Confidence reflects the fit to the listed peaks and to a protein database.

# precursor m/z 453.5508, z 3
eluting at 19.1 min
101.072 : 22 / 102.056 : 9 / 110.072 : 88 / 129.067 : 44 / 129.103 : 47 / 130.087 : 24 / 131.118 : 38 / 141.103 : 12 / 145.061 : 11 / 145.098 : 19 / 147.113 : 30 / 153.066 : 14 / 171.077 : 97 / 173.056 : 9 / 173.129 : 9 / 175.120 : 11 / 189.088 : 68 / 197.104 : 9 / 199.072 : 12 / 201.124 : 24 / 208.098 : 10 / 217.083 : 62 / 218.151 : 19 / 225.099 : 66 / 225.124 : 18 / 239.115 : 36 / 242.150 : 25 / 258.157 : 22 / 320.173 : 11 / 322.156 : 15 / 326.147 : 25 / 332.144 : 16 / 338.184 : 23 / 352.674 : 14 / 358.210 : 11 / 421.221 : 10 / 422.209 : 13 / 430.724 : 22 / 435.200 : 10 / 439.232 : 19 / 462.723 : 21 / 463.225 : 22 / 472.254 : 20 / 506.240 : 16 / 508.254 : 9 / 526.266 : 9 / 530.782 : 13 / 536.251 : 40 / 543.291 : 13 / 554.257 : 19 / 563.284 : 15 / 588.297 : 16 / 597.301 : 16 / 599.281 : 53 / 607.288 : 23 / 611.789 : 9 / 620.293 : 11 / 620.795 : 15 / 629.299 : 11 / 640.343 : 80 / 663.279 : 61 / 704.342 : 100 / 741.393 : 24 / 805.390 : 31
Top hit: TDLSHTPANGM(+15.99)AK [99%]
Molecular formula: C55H91N17O21S | Share of listed intensity explained: 57% | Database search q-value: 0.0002 | Organism: Sparus aurata | Residues the ladder does not order: L3-H5, G10-M11
Interpreted peaks:
| m/z | ion |
|---|---|
| 110.072 | imm H |
| 129.103 | y1-H2O |
| 130.087 | y1-NH3 |
| 147.113 | y1 |
| 189.088 | a2 |
| 199.072 | b2-H2O |
| 201.124 | y2-NH3 |
| 217.083 | b2 |
| 218.151 | y2 |
| 320.173 | internal-LSH-H2O |
| 326.147 | internal-SHT |
| 338.184 | internal-LSH |
| 352.674 | y7^2 |
| 358.210 | y4-CH4SO |
| 422.209 | y4 |
| 439.232 | internal-LSHT |
| 462.723 | y9-H2O^2 |
| 463.225 | y9-H2O^2 M+1 |
| 472.254 | y5-CH4SO |
| 506.240 | y10-H2O^2 |
| 526.266 | a5 |
| 536.251 | y5 |
| 543.291 | y6-CH4SO |
| 554.257 | b5 |
| 597.301 | y12-CH4SO^2 |
| 607.288 | y6 |
| 620.293 | y12-H2O^2 |
| 620.795 | y12-H2O^2 M+1 |
| 629.299 | y12^2 |
| 640.343 | y7-CH4SO |
| 704.342 | y7 |
| 741.393 | y8-CH4SO |
| 805.390 | y8 |

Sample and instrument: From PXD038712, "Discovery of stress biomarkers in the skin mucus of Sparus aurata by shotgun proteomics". The sample analysed here came from Sparus aurata. The sample was digested using trypsin. Source instrument: Q Exactive.